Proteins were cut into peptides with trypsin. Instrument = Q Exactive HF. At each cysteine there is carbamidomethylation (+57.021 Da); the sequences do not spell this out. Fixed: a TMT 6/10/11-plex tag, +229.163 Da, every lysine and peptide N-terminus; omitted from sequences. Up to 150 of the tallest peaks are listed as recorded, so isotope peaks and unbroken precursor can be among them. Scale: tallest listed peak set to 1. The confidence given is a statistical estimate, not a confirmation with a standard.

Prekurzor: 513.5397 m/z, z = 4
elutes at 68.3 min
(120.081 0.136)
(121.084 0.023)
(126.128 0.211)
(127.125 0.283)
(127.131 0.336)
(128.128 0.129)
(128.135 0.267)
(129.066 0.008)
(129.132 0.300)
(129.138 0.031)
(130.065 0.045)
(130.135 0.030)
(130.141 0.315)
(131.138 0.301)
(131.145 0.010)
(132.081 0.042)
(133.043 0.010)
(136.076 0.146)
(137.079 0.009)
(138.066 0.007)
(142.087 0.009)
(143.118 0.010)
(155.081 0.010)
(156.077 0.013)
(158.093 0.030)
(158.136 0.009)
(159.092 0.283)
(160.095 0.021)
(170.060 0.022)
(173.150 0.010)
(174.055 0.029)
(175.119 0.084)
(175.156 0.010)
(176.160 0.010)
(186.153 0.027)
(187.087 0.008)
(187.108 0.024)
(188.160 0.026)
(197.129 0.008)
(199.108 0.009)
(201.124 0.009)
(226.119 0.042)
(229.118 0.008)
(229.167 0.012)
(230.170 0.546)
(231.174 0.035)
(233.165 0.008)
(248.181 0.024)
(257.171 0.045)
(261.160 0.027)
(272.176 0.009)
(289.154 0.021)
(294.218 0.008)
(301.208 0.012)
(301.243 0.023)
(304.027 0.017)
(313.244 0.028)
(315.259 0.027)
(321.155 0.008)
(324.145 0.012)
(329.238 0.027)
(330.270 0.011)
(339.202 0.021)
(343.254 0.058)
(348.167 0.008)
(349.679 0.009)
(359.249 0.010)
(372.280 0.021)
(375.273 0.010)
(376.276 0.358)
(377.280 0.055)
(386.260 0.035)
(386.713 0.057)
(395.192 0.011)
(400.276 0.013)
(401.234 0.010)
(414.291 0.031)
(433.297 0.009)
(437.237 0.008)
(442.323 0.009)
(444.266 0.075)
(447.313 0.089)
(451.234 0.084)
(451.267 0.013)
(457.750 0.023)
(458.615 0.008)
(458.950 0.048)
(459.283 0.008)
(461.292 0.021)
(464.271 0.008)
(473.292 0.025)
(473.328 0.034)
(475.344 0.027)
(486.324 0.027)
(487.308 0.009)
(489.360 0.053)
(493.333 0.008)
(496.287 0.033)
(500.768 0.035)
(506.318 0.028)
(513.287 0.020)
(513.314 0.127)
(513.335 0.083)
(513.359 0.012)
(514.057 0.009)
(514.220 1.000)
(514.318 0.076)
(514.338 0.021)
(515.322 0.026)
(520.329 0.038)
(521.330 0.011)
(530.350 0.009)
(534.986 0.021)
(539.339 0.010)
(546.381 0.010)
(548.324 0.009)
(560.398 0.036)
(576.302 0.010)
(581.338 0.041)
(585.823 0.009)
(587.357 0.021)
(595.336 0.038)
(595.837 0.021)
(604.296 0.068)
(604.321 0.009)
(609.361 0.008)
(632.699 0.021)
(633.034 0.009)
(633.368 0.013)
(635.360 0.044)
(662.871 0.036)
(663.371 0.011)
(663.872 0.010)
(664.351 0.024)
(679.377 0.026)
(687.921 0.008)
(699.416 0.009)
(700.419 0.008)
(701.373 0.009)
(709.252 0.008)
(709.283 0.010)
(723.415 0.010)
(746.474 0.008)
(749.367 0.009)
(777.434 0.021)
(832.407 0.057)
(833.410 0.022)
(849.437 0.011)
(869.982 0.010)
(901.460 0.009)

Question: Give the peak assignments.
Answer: y1 at 376.276 | y2^2 at 257.171 | y3 at 699.416 | b1 at 329.238 | b2 at 444.266 | b3 at 604.296 | b5 at 832.407 | b6^2 at 595.336 | y1-17 at 359.249 | a1 at 301.243 | a3 at 576.302 | C(cam) immonium at 133.043 | Y immonium at 136.076 | W immonium at 159.092 | cleaved tag at 230.170 | tag reporter at 126.128 | tag reporter at 127.125 | tag reporter at 127.131 | tag reporter at 128.128 | tag reporter at 128.135 | tag reporter at 129.132 | tag reporter at 129.138 | tag reporter at 130.135 | tag reporter at 130.141 | tag reporter at 131.138 | tag reporter at 131.145 | Y immonium isotope at 137.079 | W immonium isotope at 160.095 | cleaved tag isotope at 231.174 | y1 isotope at 377.280 | b6^2 isotope at 595.837 | y3 isotope at 700.419 | b5 isotope at 833.410

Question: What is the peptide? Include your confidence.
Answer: VN[Deamidated]CLDKYWHK - confident

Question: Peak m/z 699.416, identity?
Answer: The identity of the m/z 699.416 peak is y3: the last 3 residues (WHK), charge 1+.